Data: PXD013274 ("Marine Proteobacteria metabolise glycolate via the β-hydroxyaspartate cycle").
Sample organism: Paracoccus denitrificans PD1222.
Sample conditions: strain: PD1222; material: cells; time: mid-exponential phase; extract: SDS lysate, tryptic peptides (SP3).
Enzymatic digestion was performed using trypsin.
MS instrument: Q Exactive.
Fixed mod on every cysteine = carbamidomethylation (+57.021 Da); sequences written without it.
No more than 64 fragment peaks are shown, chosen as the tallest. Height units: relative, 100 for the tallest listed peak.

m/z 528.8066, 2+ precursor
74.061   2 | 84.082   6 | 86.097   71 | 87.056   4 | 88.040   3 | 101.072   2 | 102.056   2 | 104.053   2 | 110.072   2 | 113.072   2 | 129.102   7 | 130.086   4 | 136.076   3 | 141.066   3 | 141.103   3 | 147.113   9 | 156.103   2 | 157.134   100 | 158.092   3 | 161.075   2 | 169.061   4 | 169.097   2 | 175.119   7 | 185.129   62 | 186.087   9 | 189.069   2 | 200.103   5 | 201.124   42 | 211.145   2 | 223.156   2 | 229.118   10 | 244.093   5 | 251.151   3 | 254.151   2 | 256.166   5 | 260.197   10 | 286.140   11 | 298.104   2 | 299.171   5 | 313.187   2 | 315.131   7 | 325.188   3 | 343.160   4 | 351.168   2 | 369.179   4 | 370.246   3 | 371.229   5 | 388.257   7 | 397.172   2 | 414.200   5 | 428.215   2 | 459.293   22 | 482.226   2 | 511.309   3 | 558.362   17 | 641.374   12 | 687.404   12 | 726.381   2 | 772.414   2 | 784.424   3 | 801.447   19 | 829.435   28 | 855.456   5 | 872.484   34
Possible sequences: {"ALANEVAQLK": 0.99}
Modified residues: none | Formula: C46H81N13O15 | Theoretical neutral mass: 1055.5975 Da | Error: +1.1 ppm | Bond coverage: 8 of 9 | Organism: Paracoccus denitrificans | Residues the ladder does not order: A1-L2
Ion assignments: 84.082 [immonium K-NH3]; 86.097 [immonium L/I]; 87.056 [immonium N]; 101.072 [immonium Q]; 102.056 [immonium E]; 129.102 [y1-H2O]; 130.086 [y1-NH3]; 147.113 [y1]; 157.134 [a2]; 158.092 [int(AN-CO)]; 185.129 [b2]; 186.087 [int(AN)]; 200.103 [int(AQ)]; 244.093 [int(NE)]; 256.166 [b3]; 260.197 [y2]; 299.171 [int(LAN)]; 313.187 [int(AQL)]; 315.131 [int(ANE)]; 343.160 [int(NEV)]; 370.246 [y3-H2O]; 371.229 [y3-NH3]; 388.257 [y3]; 414.200 [int(ANEV)]; 428.215 [int(LANE)]; 459.293 [y4]; 482.226 [b5-NH3]; 558.362 [y5]; 687.404 [y6]; 784.424 [y7-NH3]; 801.447 [y7]; 855.456 [y8-NH3]; 872.484 [y8]
Probable second peptide in the scan: DIGMNPALAR, 2+, precursor 529.28. Ions: 175.119 [y1]; 229.118 [b2]; 286.140 [b3]; 641.374 [y6]; 772.414 [y7]; 829.435 [y8]